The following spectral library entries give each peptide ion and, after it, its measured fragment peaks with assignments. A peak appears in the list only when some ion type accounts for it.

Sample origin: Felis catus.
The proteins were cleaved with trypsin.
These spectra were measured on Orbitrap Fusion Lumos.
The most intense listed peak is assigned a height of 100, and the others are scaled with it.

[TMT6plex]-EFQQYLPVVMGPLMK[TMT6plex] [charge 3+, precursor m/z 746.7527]
101.071 [5] imm(Q); 104.053 [4] imm(M); 120.081 [19] imm(F)
136.076 [46] imm(Y); 155.082 [7] int(GP); 169.134 [27] int(PV-CO)
183.149 [10] int(LP-CO); 197.129 [34] int(PV); 211.144 [6] int(LP)
230.171 [28] whole tag; 296.197 [20] int(PVV); 331.221 [4] a1
359.233 [8] y4++; 376.277 [39] y1; 506.282 [15] b2
507.318 [60] y2; 620.402 [15] y3; 634.340 [28] b3
717.454 [65] y4; 734.403 [9] a4; 762.400 [94] b4
774.476 [71] y5; 897.466 [14] a5; 905.516 [43] y6
925.463 [100] b5; 1004.582 [18] y7; 1010.549 [11] a6
1038.547 [88] b6; 1200.705 [21] y9; 1234.660 [14] b8
Reliability: almost certain

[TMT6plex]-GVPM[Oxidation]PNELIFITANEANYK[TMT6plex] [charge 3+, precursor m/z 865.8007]
102.055 [6] imm(E); 120.081 [26] imm(F); 136.075 [7] imm(Y)
197.128 [7] int(VP); 212.103 [14] int(PN); 230.170 [52] whole tag
341.146 [34] int(PNE); 376.276 [64] y1; 386.260 [39] b2
454.230 [18] int(PNEL); 539.339 [32] y2; 566.350 [15] b4-CH4SO
630.348 [100] b4; 653.382 [20] y3; 724.419 [27] y4
853.464 [14] y5; 906.491 [10] b7-CH4SO; 967.504 [40] y6
970.484 [30] b7; 1019.573 [13] b8-CH4SO; 1021.509 [8] y7-NH3
1038.542 [26] y7; 1083.571 [40] b8; 1121.582 [8] y8-H2O
1132.659 [10] b9-CH4SO; 1139.590 [40] y8; 1196.650 [20] b9
1279.727 [8] b10-CH4SO; 1343.723 [9] b10; 1382.705 [13] y10-NH3
1399.739 [14] y10
Reliability: almost certain